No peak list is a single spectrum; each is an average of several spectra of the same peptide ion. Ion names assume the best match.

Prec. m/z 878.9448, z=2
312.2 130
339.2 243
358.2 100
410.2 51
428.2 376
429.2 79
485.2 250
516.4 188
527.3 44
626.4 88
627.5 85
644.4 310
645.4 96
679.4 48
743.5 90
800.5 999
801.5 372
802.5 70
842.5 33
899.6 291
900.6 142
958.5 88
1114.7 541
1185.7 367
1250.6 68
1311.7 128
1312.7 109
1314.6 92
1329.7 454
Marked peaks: 516.4 is y4+, 644.4 is y5+ +Q, 743.5 is y6+ +V, 800.5 is y7+ +G, 899.6 is y8+ +V, 1114.7 is y10+ +TN, 1185.7 is y11+ +A, 1329.7 is y13+ +GS, 428.2 is b5+, 485.2 is b6+ +G, 1311.7 is y13-H2O+, 339.2 is b4-H2O+, 410.2 is b5-H2O+, 626.4 is b8-NH3+ or y5-H2O+, 429.2 is b5+ isotope, 645.4 is y5+ isotope, 801.5 is y7+ isotope, 900.6 is y8+ isotope
Top hit: Q[Gln->pyro-Glu]SSAAGSATNVGVQILDR
Reliability: 0.99
Mods: cyclisation to pyroglutamate on Q1; Monoisotopic mass: 1755.8751 Da; Matched intensity: 85%; Bond coverage: 9 of 17; Protein's organism: Escherichia coli

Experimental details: The origin of the sample is Escherichia coli. Ion dissociation was performed by HCD. Low-resolution MS/MS; allow 0.5 m/z on fragment masses.